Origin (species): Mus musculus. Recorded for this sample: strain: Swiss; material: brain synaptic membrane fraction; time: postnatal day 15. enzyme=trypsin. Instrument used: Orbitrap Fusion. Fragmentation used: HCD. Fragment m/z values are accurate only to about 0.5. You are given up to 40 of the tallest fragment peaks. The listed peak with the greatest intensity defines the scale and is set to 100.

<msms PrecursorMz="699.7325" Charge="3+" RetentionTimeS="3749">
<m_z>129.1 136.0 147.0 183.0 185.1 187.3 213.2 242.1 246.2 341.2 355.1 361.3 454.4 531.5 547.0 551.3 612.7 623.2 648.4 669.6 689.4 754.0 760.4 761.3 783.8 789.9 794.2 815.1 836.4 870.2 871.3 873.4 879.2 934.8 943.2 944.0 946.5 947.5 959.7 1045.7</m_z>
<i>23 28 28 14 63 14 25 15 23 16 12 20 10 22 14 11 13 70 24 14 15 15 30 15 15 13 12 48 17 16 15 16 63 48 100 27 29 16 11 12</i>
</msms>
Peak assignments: 147.0 (y1 +K); 246.2 (y2 +V); 361.3 (y3 +D); 531.5 (y5 +GI); 815.1 (y15(2+)); 879.2 (y16(2+) +Q); 943.2 (y17(2+) +Q); 213.2 (b2 +VI); 341.2 (b3 +Q); 129.1 (y1-18); 870.2 (y16-18(2+)); 185.1 (a2); 136.0 (Y immonium)
ID: VIQQGNRPGLIYNIGIDVK (0.90)
Calculated monoisotopic mass: 2096.1742 Da | Protein match: Vacuolar protein sorting 13D (Vps13d, B1ART2) | Position in protein: 3368-3386 | Taxon: Mus musculus | Residues the ladder does not order: V1-I2, G5-I14, G15-I16